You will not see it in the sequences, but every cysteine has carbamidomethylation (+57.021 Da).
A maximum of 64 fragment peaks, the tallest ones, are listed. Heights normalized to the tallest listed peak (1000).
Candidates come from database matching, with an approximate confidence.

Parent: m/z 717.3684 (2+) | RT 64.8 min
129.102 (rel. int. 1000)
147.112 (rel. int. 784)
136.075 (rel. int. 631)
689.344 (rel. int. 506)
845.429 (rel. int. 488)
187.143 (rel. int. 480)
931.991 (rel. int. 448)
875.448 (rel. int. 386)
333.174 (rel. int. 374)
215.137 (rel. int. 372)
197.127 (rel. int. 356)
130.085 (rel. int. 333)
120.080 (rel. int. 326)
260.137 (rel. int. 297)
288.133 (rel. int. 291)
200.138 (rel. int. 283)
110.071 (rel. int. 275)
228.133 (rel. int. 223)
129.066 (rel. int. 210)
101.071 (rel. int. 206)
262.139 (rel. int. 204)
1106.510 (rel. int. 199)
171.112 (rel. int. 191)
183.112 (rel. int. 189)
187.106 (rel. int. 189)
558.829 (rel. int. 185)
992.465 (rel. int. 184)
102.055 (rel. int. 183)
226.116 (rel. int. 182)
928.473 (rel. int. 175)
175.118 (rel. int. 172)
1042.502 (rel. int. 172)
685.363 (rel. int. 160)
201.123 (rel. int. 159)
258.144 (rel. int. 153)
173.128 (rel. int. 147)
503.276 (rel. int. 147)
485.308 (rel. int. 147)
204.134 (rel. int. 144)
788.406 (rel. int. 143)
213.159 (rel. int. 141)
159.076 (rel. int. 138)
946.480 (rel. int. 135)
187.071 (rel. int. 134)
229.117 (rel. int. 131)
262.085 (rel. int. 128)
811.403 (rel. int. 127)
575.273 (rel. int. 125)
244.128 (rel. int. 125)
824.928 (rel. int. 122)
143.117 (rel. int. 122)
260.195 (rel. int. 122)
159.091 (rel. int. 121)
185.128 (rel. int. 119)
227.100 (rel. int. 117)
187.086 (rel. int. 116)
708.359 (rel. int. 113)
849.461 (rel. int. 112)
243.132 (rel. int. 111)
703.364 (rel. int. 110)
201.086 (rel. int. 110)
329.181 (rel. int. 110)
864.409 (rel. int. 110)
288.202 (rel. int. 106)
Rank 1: ITLNM[Oxidation]GVGEAVADK
Estimated confidence: almost certain, 99%
Runners-up: none found
Mods: oxidation on M5
Chemical formula: C60H104N16O22S
Error: -0.7 ppm
Explained intensity: 45%
Backbone bonds with an ion: 10 of 13
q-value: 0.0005
Neutral mass: 1432.722 Da
Order not fixed by the main ion series: I1-T2, G8-E9, A10-V11
Annotated peaks: 147.112 [y1] | 262.139 [y2] | 333.174 [y3] | 503.276 [y5] | 689.344 [y7] | 788.406 [y8] | 845.429 [y9] | 992.465 [y10] | 1106.510 [y11] | 215.137 [b2] | 129.102 [y1-H2O] | 130.085 [y1-NH3] | 244.128 [y2-H2O] | 928.473 [y10-CH4SO] | 1042.502 [y11-CH4SO] | 197.127 [b2-H2O] | 187.143 [a2] | 685.363 [prec-CH4SO^2+] | 708.359 [prec-H2O^2+] | 329.181 [int. TLN] | 102.055 [imm(E)]

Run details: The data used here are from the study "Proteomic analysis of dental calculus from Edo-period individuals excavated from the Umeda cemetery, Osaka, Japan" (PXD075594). The sample: organism: Homo sapiens; material: dental calculus (archaeological). The protein sample was treated with trypsin for digestion. The fragmentation method was HCD, and the measurements were made on Q Exactive Plus.